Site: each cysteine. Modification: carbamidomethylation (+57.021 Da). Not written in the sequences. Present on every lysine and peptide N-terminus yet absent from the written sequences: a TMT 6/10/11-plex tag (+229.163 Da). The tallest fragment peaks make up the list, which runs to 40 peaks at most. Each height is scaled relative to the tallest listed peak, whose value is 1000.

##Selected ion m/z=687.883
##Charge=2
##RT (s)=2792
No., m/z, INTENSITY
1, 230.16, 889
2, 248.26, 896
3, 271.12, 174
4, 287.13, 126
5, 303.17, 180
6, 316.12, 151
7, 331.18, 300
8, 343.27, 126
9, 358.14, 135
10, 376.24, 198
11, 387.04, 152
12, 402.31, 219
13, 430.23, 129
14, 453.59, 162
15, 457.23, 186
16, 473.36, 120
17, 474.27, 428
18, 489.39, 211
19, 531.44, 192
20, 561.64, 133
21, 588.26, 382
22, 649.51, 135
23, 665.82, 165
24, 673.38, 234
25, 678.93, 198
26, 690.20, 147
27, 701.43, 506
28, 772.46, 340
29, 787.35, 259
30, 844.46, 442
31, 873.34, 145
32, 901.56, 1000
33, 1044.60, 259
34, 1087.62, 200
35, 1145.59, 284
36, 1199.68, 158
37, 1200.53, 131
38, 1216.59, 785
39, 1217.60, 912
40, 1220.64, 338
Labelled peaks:
901.56 → b(7)
701.43 → b(5)
844.46 → y(7)
474.27 → y(3)
588.26 → b(4)
772.46 → b(6)
331.18 → b(1)
787.35 → y(6)
1044.60 → y(9)
673.38 → a(5)
402.31 → b(2)
1087.62 → b(8)
678.93 → precursor-H2O^2
531.44 → b(3)
457.23 → y(3)-NH3
303.17 → a(1)
271.12 → y(2)-NH3
Call: TAEGIAEWLR
P(correct): 0.99
Runners-up: n/a
Modified residues: only the fixed ones; Monoisotopic mass: 1373.7506 Da; Protein match: Protein disulfide-isomerase A2 (Pdia2, D3Z6P0); Residues: 142-151

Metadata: Organism(s): Mus musculus. Digestion: trypsin. Mass spectrometer: Orbitrap Eclipse. Low-resolution MS/MS; allow 0.5 m/z on fragment masses.